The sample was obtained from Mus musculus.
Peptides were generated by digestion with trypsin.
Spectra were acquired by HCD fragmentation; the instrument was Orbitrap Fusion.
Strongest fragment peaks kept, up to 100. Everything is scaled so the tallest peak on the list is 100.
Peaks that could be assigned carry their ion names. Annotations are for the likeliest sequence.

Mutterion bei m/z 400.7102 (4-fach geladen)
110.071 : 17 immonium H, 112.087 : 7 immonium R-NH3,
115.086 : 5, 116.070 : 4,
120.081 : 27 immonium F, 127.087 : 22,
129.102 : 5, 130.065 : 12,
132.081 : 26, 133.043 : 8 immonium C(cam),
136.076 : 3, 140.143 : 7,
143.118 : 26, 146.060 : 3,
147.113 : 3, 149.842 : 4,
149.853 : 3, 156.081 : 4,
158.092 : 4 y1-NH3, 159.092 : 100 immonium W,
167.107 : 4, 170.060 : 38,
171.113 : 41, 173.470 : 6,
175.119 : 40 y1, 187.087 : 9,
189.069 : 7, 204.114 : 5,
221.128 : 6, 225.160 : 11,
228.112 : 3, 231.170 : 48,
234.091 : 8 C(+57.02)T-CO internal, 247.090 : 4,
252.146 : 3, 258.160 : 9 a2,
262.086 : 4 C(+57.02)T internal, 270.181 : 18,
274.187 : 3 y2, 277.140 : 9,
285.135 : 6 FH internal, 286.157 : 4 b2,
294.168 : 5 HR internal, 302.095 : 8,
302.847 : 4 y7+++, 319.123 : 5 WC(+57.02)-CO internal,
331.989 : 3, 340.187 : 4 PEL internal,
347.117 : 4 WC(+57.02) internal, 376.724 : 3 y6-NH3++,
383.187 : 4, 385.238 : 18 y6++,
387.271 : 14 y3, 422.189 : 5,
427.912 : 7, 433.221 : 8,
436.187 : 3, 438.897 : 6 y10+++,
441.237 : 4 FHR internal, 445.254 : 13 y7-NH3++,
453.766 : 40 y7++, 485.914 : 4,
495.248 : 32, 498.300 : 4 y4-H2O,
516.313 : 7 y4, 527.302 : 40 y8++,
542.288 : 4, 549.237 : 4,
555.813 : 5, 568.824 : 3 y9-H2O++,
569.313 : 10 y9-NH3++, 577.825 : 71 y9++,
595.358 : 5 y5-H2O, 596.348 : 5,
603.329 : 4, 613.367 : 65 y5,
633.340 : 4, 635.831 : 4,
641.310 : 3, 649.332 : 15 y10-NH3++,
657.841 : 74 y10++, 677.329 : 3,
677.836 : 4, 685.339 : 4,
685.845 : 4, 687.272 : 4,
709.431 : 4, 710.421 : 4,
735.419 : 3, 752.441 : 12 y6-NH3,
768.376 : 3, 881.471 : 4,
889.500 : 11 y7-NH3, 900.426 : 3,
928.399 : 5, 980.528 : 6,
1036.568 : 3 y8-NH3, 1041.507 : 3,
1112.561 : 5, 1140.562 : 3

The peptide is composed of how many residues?
Its length is 12 residues.

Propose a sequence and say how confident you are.
VWC(+57.02)TFHRPELVR
Chance of being right: 99%

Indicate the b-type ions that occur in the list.
b2.

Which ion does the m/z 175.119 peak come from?
The peak at m/z 175.119 is y1: the last residue (R), charge 1+.

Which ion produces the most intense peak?
The identity of the m/z 159.092 peak is immonium W: the immonium ion of tryptophan.

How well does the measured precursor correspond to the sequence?
The error is -1.4 ppm relative to the theoretical m/z of 400.7108.